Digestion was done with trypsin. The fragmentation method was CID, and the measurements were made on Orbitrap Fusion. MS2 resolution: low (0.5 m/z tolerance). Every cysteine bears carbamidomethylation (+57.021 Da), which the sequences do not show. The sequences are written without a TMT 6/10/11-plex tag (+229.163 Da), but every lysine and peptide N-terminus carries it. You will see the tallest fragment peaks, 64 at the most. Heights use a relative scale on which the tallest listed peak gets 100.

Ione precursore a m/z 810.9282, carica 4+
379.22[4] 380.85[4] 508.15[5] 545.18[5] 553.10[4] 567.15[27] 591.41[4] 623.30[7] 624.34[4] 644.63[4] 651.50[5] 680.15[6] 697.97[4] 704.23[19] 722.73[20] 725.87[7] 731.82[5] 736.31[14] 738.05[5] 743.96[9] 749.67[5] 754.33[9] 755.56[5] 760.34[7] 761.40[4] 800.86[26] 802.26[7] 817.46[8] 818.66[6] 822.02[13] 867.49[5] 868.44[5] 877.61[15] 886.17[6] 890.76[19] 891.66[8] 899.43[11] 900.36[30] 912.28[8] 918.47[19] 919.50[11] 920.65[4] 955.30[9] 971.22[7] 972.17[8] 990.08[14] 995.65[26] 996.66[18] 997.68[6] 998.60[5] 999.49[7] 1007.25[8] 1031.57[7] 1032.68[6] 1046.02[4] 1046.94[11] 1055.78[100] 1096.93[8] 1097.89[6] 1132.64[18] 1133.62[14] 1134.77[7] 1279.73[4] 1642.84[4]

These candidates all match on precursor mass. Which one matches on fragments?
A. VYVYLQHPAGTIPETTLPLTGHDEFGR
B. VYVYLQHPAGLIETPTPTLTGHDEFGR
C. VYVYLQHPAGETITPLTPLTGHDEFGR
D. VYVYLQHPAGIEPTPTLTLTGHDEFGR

The answer is D, VYVYLQHPAGIEPTPTLTLTGHDEFGR. The b and y ions that match come to 21 for A, 21 for B, 20 for C and 24 for D.

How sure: 99%
Fragment matches: 379.22 [y3]; 380.85 [y6++]; 567.15 [b7++ or y10++]; 591.41 [b3]; 623.30 [y5]; 624.34 [y5 13C]; 722.73 [y13++]; 736.31 [b11++]; 760.34 [y6]; 761.40 [y6 13C]; 800.86 [b12++]; 817.46 [y7]; 867.49 [b5]; 886.17 [y16++]; 890.76 [b14-H2O++]; 899.43 [b14++]; 900.36 [y8-H2O]; 918.47 [y8]; 919.50 [y8 13C]; 971.22 [y18++]; 995.65 [b6]; 996.66 [b6 13C]; 1031.57 [y9]; 1032.68 [y9 13C]; 1096.93 [b18-H2O++]; 1132.64 [b7 or y10]